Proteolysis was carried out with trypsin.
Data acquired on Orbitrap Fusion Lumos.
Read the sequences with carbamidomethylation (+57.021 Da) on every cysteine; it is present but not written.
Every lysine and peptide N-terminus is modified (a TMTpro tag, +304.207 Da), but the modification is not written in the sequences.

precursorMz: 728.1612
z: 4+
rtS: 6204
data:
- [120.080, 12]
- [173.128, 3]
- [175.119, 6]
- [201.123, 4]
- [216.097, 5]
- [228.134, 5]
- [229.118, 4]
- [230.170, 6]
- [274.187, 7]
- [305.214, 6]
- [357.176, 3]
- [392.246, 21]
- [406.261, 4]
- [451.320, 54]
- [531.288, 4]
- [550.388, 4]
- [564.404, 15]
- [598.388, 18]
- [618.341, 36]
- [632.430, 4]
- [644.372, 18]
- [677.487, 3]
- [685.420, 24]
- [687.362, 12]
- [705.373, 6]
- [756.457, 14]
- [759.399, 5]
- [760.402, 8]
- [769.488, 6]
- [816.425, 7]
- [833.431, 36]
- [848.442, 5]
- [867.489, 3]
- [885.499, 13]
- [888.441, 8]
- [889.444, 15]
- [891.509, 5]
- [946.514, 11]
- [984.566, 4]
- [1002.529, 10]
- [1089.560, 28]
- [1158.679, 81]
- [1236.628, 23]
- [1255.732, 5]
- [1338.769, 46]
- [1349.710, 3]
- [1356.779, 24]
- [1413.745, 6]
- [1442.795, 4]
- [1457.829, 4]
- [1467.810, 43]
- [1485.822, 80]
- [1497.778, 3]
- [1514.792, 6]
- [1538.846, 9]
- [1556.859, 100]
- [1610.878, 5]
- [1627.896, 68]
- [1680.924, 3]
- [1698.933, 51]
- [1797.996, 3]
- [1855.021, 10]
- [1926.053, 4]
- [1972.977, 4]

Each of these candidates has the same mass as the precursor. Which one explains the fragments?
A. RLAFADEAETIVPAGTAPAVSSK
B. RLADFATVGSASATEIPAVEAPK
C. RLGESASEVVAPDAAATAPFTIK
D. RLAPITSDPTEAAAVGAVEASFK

Choice D (RLAPITSDPTEAAAVGAVEASFK). Number of matched b and y ions: 1 for A, 1 for B, 2 for C and 16 for D.

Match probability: 99%
Peak labels: 451.320 = y1; 598.388 = y2; 685.420 = y3; 756.457 = y4; 885.499 = y5; 984.566 = y6; 1158.679 = b8; 1255.732 = b9; 1356.779 = b10; 1485.822 = b11; 1556.859 = b12; 1627.896 = b13; 1698.933 = b14; 1797.996 = b15; 1855.021 = b16; 1926.053 = b17; 867.489 = y5-H2O; 1338.769 = b10-H2O; 1467.810 = b11-H2O; 1538.846 = b12-H2O; 1610.878 = b13-NH3; 1680.924 = b14-H2O; 1457.829 = a11; 201.123 = int. VE-CO; 228.134 = int. AVG; 229.118 = int. VE; 357.176 = int. GAVE; 120.080 = imm(F); 305.214 = intact tag
Probably co-isolated: SPESQLFSIEDIQEVR, charge 3, m/z 727.72; its peaks: 175.119 = y1; 274.187 = y2; 531.288 = y4; 618.341 = b3; 644.372 = y5; 705.373 = b4; 759.399 = y6; 833.431 = b5; 888.441 = y7; 946.514 = b6